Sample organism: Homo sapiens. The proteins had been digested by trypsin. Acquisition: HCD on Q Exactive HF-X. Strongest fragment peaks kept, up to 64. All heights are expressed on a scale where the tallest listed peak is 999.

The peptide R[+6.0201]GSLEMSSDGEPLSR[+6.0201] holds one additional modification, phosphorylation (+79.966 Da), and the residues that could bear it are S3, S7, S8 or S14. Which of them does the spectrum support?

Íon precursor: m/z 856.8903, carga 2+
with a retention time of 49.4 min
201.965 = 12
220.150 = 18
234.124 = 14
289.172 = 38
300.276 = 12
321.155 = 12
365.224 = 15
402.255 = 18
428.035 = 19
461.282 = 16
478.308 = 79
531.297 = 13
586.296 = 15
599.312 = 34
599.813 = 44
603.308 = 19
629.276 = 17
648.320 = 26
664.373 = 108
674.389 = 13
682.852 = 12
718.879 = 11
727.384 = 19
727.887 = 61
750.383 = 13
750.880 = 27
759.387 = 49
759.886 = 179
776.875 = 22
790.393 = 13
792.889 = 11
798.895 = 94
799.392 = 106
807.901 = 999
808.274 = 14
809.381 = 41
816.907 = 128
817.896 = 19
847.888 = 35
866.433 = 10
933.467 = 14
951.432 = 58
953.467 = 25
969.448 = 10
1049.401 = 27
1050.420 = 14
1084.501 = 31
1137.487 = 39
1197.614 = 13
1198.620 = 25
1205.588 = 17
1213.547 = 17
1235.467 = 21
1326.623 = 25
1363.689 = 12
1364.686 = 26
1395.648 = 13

Agreement with y9 at 953.467, y10 at 1084.501 and y12 at 1326.623 is found for S3 but not for S7. y9 at 953.467, y10 at 1084.501 and y12 at 1326.623 can be explained by S3 but not by S8. Looking at y4 at 478.308, y6 at 664.373 and y10 at 1084.501, the match is with S3, not with S14. It sits on S3: R[+6.0201]GS[+79.9663]LEMSSDGEPLSR[+6.0201].

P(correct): 99%
Peak annotations: {"220.150": "b2", "289.172": "b3-H3PO4", "402.255": "b4-H3PO4", "461.282": "y4-NH3", "478.308": "y4", "531.297": "b5-H3PO4", "629.276": "b5", "664.373": "y6", "807.901": "p-H3PO4++", "847.888": "p-H2O++", "866.433": "y8", "951.432": "b9-H3PO4", "953.467": "y9", "1049.401": "b9", "1084.501": "y10", "1137.487": "b11-H3PO4", "1213.547": "y11", "1235.467": "b11", "1326.623": "y12", "1395.648": "y13-H3PO4"}